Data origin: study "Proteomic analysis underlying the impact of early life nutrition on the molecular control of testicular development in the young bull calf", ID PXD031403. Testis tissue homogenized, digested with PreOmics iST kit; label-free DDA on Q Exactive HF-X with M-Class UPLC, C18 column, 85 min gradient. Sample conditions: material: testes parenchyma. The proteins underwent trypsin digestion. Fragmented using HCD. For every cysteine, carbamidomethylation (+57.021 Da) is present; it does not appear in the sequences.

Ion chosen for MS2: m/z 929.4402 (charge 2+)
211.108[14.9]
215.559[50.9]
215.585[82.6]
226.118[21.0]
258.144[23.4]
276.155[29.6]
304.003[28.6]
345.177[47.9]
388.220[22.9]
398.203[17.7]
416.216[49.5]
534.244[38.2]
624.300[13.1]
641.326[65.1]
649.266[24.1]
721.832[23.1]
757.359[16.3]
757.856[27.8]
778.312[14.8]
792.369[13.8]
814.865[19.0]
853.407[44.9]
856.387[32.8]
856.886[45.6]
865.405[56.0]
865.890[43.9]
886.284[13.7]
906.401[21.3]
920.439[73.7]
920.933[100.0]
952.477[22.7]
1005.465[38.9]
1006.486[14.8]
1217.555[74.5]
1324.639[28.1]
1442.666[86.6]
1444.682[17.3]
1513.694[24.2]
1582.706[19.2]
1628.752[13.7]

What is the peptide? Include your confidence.
KTDAPQPDVKEDEEEK 0.99

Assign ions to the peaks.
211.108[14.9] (?)
215.559[50.9] (?)
215.585[82.6] (?)
226.118[21.0] (int(PQ))
258.144[23.4] (y2-H2O)
276.155[29.6] (y2)
304.003[28.6] (?)
345.177[47.9] (b3)
388.220[22.9] (a4)
398.203[17.7] (b4-H2O)
416.216[49.5] (b4)
534.244[38.2] (y4)
624.300[13.1] (b6-NH3)
641.326[65.1] (b6)
649.266[24.1] (y5)
721.832[23.1] (y12++)
757.359[16.3] (y13++)
757.856[27.8] (y13++ isotope)
778.312[14.8] (y6)
792.369[13.8] (?)
814.865[19.0] (y14++)
853.407[44.9] (b8)
856.387[32.8] (b15++)
856.886[45.6] (y15-NH3++)
865.405[56.0] (y15++)
865.890[43.9] (?)
886.284[13.7] (?)
906.401[21.3] (y7)
920.439[73.7] (precursor-H2O++)
920.933[100.0] (precursor-NH3++)
952.477[22.7] (b9)
1005.465[38.9] (y8)
1006.486[14.8] (?)
1217.555[74.5] (y10)
1324.639[28.1] (b12)
1442.666[86.6] (y12)
1444.682[17.3] (?)
1513.694[24.2] (y13)
1582.706[19.2] (b14)
1628.752[13.7] (y14)

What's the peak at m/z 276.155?
The peak at m/z 276.155 is y2: the last 2 residues (EK), charge 1+.

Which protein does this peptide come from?
Calnexin (CANX, A7Z066), residues 517 to 532.

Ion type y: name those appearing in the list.
y2, y4, y5, y6, y7, y8, y10, y12, y13, y14 and y15.

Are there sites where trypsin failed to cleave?
The sequence shows 2: after K1 and K10.